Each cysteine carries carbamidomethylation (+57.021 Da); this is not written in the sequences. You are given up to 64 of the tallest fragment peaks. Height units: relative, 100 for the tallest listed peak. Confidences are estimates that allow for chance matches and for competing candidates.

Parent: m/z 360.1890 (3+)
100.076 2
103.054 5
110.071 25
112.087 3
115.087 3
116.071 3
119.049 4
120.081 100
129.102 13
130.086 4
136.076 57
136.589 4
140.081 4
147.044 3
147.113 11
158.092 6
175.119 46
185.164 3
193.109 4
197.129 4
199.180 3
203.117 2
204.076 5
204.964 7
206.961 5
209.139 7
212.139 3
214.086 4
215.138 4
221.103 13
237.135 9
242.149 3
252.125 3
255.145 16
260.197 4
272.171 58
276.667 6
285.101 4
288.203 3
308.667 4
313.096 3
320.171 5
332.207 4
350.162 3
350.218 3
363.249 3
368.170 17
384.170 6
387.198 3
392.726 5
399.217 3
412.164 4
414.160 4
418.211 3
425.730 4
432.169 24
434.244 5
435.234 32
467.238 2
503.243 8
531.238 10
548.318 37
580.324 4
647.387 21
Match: FM[+15.9949]HVLYPR
Chance of being right: 99%
Next best: -
Elemental formula: C51H75N13O11S | Theoretical neutral mass: 1077.5430 Da | Mass error: +2.0 ppm | Matched intensity: 75% | Cleavages seen: 6 of 7 | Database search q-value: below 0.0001 | Observed mass: 1077.545 Da
Peak labels:
175.119 y1
272.171 y2
136.589 y2²⁺
435.234 y3
548.318 y4
647.387 y5
392.726 y6²⁺
432.169 b3
531.238 b4
158.092 y1-NH3
255.145 y2-NH3
418.211 y3-NH3
368.170 b3-CH4SO
414.160 b3-H2O
467.238 b4-CH4SO
580.324 b5-CH4SO
503.243 a4
209.139 HV-CO internal
237.135 HV internal
285.101 M[+15.9949]H internal
350.218 HVL internal
384.170 M[+15.9949]HV internal
110.071 immonium H
112.087 immonium R-NH3
120.081 immonium F
136.076 immonium Y

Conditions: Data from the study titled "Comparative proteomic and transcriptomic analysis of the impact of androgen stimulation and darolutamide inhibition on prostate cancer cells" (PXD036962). Source species: Homo sapiens. Sample details: strain: VCaP; material: prostate cancer cell line. Digested with trypsin. Fragmentation: HCD; instrument: Q Exactive Plus.